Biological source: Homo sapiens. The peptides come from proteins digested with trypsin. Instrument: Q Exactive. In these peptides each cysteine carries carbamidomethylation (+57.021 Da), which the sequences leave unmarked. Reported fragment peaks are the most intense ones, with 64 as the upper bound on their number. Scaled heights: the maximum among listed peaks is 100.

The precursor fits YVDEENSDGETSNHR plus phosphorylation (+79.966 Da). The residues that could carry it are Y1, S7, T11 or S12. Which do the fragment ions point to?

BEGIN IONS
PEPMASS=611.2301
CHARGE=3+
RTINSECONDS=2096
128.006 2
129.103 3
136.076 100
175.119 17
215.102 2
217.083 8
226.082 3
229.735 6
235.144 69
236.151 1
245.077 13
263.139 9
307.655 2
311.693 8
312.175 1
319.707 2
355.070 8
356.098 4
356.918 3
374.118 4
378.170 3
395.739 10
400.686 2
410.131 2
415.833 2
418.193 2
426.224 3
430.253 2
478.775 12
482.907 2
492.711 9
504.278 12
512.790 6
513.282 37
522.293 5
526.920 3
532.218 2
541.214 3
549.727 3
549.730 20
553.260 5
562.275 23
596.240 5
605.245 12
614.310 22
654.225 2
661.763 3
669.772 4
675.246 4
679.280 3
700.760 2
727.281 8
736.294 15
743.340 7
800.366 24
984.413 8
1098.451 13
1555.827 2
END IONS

S7 is the modified position, so the peptide reads YVDEENS(+79.97)DGETSNHR. A fit to y5 at 614.310, y6 at 743.340 and y7 at 800.366 is obtained with S7 and not with T11. y5 at 614.310, y6 at 743.340 and y7 at 800.366 can be explained by S7 but not by S12. Putting the modification on S7 matches b2 at 263.139 and b3 at 378.170; putting it on Y1 does not.

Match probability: 99%
Peak annotations: Y immonium 136.076, y1 175.119, VD internal 215.102, DE-CO internal 217.083, a2 235.144, DE internal 245.077, b2 263.139, y5++ 307.655, y2 312.175, DEE internal 374.118, b3 378.170, y7++ 400.686, y3 426.224, y9-H3PO4++ 492.711, y10-H3PO4++ 549.730, y5 614.310, y11-H2O++ 654.225, y13-H3PO4++ 736.294, y6 743.340, y7 800.366, y9-H3PO4 984.413, y10-H3PO4 1098.451